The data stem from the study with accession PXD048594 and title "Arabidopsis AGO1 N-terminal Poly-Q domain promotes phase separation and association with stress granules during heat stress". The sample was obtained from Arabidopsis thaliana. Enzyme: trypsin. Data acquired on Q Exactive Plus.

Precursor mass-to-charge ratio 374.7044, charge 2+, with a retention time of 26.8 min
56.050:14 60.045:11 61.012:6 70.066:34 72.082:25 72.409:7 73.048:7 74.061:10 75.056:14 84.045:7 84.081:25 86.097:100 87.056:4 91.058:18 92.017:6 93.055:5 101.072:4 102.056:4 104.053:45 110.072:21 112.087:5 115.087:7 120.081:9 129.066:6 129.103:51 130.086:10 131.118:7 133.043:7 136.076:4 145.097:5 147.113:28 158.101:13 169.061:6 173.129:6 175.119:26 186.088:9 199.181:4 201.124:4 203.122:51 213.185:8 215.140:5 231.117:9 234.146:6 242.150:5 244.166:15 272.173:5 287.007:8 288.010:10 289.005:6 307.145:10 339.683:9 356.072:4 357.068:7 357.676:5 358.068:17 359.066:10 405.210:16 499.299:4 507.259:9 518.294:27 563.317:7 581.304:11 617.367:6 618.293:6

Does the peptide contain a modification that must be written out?
No modification to report.

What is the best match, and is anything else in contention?
MVIGNSK
How sure: 99%

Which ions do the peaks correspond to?
147.113: y1 | 234.146: y2 | 405.210: y4 | 518.294: y5 | 617.367: y6 | 231.117: b2 | 129.103: y1-H2O | 130.086: y1-NH3 | 203.122: a2 | 60.045: imm(S) | 72.082: imm(V) | 84.081: imm(K-NH3) | 86.097: imm(L/I) | 87.056: imm(N) | 104.053: imm(M)

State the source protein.
Formate--tetrahydrofolate ligase (THFS, Q9SPK5), residues 288 to 294; number of other genes with the same peptide: 3.

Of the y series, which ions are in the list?
y1, y2, y4, y5 and y6.

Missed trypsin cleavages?
Zero missed sites.

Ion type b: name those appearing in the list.
b2.